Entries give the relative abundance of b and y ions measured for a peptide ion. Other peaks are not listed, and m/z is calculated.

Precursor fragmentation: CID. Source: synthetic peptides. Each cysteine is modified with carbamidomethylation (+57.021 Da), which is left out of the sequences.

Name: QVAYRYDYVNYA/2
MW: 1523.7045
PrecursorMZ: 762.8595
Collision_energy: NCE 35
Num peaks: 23
253.118 6 y2
299.171 1 b3
367.161 9 y3
448.717 3 b7^2
466.230 5 y4
530.248 1 b8^2
579.783 5 b9^2
613.777 2 y9^2
618.336 3 b5
629.293 10 y5
636.804 47 b10^2
698.830 2 y11^2
718.336 100 b11^2
744.320 4 y6
781.399 3 b6
896.426 9 b7
907.383 2 y7
1059.489 13 b8
1063.484 3 y8
1158.558 37 b9
1226.548 3 y9
1272.601 18 b10
1297.585 9 y10

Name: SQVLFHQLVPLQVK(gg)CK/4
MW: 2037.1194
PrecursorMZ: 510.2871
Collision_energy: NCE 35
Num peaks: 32
216.098 13 b2
216.788 1 y4^3
259.474 1 y5^3
307.143 4 y2
315.166 4 b3
324.679 5 y4^2
356.692 2 b6^2
388.708 3 y5^2
428.250 2 b4
442.924 4 y10^3
477.264 5 b8^2
488.610 6 y11^3
493.776 26 y7^2
526.798 9 b9^2
537.633 11 y12^3
543.310 2 y8^2
549.281 13 y3
575.319 41 b5
578.002 1 b14^3
599.852 2 y9^2
608.350 100 y14^3
631.866 5 b11^2
648.350 17 y4
663.882 7 y10^2
695.896 3 b12^2
712.378 2 b6
732.411 1 y11^2
745.430 1 b13^2
776.408 5 y5
805.945 1 y12^2
986.545 3 y7
1052.589 3 b9